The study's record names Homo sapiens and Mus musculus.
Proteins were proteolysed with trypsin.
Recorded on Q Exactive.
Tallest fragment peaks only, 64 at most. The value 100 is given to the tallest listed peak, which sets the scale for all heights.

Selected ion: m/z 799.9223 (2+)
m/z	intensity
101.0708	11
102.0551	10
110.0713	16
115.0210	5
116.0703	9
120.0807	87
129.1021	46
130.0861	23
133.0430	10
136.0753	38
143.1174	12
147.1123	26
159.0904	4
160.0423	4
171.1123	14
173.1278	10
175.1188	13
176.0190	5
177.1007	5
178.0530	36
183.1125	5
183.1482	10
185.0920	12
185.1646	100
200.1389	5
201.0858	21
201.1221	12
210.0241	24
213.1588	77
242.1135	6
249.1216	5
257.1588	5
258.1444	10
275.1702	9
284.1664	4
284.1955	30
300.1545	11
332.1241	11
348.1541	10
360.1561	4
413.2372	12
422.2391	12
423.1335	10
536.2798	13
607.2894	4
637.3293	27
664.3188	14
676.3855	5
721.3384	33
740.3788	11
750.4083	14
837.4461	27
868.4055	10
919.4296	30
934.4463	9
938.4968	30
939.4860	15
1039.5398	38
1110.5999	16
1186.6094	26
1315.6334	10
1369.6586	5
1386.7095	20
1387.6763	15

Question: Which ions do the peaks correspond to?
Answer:
- 101.0708: imm(Q)
- 102.0551: imm(E)
- 120.0807: imm(F)
- 129.1021: y_1-18
- 130.0861: y_1-17
- 143.1174: internal-VA-28
- 147.1123: y_1
- 171.1123: internal-VA
- 173.1278: internal-SL-28
- 183.1125: internal-SL-18
- 185.1646: a_2
- 201.0858: internal-AE
- 201.1221: internal-SL
- 213.1588: b_2
- 249.1216: internal-FT
- 257.1588: y_2-18
- 258.1444: y_2-17
- 275.1702: y_2
- 284.1955: b_3
- 300.1545: internal-VAE
- 348.1541: internal-AEF
- 413.2372: b_4
- 422.2391: y_3
- 536.2798: y_4
- 637.3293: y_5
- 750.4083: y_6
- 837.4461: y_7
- 938.4968: y_8
- 1039.5398: y_9
- 1186.6094: y_10
- 1315.6334: y_11
- 1369.6586: y_12-17

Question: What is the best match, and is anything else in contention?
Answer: LVAEFTTSLTNFQK
Probability: 99%
Alternatives: n/a

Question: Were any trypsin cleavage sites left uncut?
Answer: It has none.

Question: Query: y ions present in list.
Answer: y1, y2, y3, y4, y5, y6, y7, y8, y9, y10 and y11.

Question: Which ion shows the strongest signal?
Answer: Identity of m/z 185.1646: a_2 - the first 2 residues (LV), charge 1+, minus CO.

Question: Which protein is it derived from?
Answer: Syntaxin-7 (STX7, O15400, Homo sapiens), residues 93 to 106 (other genes whose proteins hold it: 1).